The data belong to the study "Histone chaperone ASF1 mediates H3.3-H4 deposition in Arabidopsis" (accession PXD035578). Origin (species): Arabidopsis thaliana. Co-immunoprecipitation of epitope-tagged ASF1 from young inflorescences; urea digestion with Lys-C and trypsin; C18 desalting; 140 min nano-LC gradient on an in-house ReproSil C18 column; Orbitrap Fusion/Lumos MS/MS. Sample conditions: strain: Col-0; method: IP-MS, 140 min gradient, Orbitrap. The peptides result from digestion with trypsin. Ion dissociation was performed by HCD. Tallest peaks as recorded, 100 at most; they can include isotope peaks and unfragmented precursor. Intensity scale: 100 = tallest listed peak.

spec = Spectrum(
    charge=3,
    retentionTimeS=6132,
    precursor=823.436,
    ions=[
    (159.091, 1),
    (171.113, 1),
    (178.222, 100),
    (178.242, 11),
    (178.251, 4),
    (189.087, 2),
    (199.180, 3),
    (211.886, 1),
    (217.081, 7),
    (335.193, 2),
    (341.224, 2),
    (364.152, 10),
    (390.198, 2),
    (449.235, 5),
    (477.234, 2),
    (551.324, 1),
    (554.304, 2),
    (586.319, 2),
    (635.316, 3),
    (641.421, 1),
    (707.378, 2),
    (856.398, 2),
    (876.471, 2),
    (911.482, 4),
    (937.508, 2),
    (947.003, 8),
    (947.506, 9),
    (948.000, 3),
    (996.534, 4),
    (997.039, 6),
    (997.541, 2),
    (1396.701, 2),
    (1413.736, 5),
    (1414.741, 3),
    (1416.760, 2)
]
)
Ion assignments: 335.193 = y3; 449.235 = y4; 635.316 = y5; 1413.736 = y12; 707.378 = y12++; 911.482 = y16++; 947.003 = y17++; 996.534 = y18++; 217.081 = b2; 364.152 = b3; 477.234 = b4; 159.091 = y3-H2O++; 189.087 = a2; 947.506 = y17++ isotope; 948.000 = y17++ 2nd isotope; 997.039 = y18++ isotope; 997.541 = y18++ 2nd isotope; 1414.741 = y12 isotope
Candidate: SEFLVAASHIPRPELSVWNTSK (confidence 0.90)
Elemental formula: C112H174N30O33; Explained intensity: 36%; Cleavages seen: 9 of 21